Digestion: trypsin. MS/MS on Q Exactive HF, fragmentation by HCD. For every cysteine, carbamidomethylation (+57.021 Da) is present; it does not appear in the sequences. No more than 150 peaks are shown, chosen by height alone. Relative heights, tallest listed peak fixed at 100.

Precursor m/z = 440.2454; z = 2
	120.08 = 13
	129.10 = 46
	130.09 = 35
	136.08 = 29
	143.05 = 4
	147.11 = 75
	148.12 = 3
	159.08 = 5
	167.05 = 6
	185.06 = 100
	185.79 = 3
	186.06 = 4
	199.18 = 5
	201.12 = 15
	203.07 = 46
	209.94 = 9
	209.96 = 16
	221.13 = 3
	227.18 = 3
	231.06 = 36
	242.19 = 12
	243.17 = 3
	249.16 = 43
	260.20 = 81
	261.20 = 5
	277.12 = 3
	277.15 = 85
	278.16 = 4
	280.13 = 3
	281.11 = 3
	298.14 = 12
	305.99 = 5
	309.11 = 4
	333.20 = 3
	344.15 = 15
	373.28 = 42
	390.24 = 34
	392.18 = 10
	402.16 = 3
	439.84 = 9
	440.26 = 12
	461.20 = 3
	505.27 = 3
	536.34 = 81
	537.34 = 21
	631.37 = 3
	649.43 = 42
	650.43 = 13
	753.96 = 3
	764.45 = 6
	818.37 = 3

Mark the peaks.
147.11 is y1 +K, 260.20 is y2 +L, 373.28 is y3 +L, 536.34 is y4 +Y, 649.43 is y5 +I, 764.45 is y6 +D, 231.06 is b2 +DD, 344.15 is b3 +I, 129.10 is y1-H2O, 130.09 is y1-NH3, 242.19 is y2-H2O, 243.17 is y2-NH3, 203.07 is a2, 199.18 is internal LL-CO, 227.18 is internal LL, 249.16 is internal IY-CO, 277.15 is internal IY, 390.24 is internal IYL, 392.18 is internal DIY, 505.27 is internal DIYL, 136.08 is Y immonium, 148.12 is y1 isotope, 261.20 is y2 isotope, 278.16 is internal IY isotope, 537.34 is y4 isotope, 650.43 is y5 isotope

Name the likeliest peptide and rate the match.
DDIYLLK, probability 99%